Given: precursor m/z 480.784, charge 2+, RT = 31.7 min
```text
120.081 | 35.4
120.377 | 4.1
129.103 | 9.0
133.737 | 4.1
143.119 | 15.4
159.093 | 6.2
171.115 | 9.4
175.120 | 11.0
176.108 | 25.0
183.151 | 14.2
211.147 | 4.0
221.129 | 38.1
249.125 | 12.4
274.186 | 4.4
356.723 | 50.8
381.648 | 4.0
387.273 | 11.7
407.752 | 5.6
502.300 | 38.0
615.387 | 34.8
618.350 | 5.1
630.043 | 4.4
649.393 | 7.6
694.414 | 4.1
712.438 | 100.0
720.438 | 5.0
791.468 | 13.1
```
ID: FTPLDLVR (0.99)
Molecular formula: C45H73N11O12 | From protein: DNA polymerase I (polA, A0A8S0WPX1) | Organism: Acididesulfobacillus acetoxydans | Observed mass: 959.553 Da
Fragment assignments:
```text
120.081 | 35.4 "immonium F"
120.377 | 4.1 "unknown"
129.103 | 9.0 "unknown"
133.737 | 4.1 "unknown"
143.119 | 15.4 "unknown"
159.093 | 6.2 "unknown"
171.115 | 9.4 "unknown"
175.120 | 11.0 "y1"
176.108 | 25.0 "unknown"
183.151 | 14.2 "unknown"
211.147 | 4.0 "unknown"
221.129 | 38.1 "a2"
249.125 | 12.4 "b2"
274.186 | 4.4 "y2"
356.723 | 50.8 "y6^2"
381.648 | 4.0 "unknown"
387.273 | 11.7 "y3"
407.752 | 5.6 "unknown"
502.300 | 38.0 "y4"
615.387 | 34.8 "y5"
618.350 | 5.1 "unknown"
630.043 | 4.4 "unknown"
649.393 | 7.6 "unknown"
694.414 | 4.1 "unknown"
712.438 | 100.0 "y6"
720.438 | 5.0 "unknown"
791.468 | 13.1 "unknown"
```

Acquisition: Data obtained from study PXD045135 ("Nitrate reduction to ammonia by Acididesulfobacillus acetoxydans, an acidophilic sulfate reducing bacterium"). The sample derives from Acididesulfobacillus acetoxydans. Experimental condition: strain: DSM 29876; material: cells; medium: anoxic basal medium with glycerol and yeast extract; time: mid-exponential phase; treatment: nitrate as electron acceptor (20 mM nitrate). For digestion, trypsin was used. Fragment spectra were generated by HCD and measured on Orbitrap Exploris 480.